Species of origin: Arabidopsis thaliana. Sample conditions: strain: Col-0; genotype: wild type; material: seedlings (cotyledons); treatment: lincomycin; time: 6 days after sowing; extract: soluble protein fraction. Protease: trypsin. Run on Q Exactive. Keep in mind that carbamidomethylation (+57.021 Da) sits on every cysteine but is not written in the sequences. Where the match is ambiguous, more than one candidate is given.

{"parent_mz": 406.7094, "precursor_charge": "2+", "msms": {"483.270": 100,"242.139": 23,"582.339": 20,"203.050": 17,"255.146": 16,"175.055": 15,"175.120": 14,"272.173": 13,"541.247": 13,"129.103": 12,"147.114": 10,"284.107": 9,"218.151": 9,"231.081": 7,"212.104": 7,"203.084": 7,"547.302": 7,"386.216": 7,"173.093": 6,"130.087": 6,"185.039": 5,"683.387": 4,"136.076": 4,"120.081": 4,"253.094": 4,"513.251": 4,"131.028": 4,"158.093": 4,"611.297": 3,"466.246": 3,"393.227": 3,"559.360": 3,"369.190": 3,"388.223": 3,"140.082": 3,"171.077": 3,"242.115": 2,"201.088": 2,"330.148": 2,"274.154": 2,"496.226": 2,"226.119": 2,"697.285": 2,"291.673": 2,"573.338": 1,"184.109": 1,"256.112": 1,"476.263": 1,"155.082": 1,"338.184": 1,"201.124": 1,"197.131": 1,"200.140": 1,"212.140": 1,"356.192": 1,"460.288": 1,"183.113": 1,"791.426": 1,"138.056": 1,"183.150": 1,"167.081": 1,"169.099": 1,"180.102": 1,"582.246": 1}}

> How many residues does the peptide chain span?
Residue count: 7.

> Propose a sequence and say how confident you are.
1) M(+15.99)T(-18.01)VPNPR - 90%

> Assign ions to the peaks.
y1-NH3 = 158.093, b2-CH4SO = 167.081, y1 = 175.120, int(T(-18.01)V) = 183.113, int(PN-CO) = 184.109, int(VP) = 197.131, a2 = 203.084, int(PN) = 212.104, b2 = 231.081, y4 2+ = 242.139, y2-NH3 = 255.146, y2 = 272.173, y5 2+ = 291.673, b3 = 330.148, y3-NH3 = 369.190, y3 = 386.216, y4-NH3 = 466.246, y4 = 483.270, a5 = 513.251, b5 = 541.247, y5 = 582.339

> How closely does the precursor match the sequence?
From the calculated m/z, 406.7078, an error of +3.9 ppm follows.

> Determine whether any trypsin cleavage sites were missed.
It has none.